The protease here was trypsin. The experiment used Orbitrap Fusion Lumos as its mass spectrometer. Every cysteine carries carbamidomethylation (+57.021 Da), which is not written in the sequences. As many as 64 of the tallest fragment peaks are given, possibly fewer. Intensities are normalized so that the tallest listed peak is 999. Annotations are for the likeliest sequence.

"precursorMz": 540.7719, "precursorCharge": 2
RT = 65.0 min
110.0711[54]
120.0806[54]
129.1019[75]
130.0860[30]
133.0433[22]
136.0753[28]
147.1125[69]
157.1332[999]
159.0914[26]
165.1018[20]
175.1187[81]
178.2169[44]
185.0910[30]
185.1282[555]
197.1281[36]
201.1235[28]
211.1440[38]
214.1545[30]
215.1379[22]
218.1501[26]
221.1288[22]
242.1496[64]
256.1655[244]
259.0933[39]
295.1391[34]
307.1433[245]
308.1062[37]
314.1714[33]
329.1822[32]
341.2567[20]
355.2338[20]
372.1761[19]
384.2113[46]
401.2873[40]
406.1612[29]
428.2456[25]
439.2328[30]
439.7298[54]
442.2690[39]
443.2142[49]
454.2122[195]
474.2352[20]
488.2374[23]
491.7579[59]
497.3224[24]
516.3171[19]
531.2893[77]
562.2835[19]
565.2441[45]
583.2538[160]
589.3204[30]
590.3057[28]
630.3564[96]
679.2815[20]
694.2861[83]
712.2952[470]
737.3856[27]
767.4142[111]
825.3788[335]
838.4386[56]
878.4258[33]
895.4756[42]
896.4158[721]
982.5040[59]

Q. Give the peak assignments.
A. 120.0806 imm(F); 129.1019 y1-H2O; 130.0860 y1-NH3; 133.0433 imm(C(cam)); 147.1125 y1; 157.1332 a2; 185.1282 b2; 256.1655 b3; 259.0933 int EE; 307.1433 y2; 308.1062 int FC; 314.1714 int AIE; 372.1761 int IEE; 406.1612 int EEF; 443.2142 int AIEE; 454.2122 y3; 565.2441 y4-H2O; 583.2538 y4; 694.2861 y5-H2O; 712.2952 y5; 825.3788 y6; 896.4158 y7

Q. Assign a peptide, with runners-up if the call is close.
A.
1. ALAIEEFCK | 0.99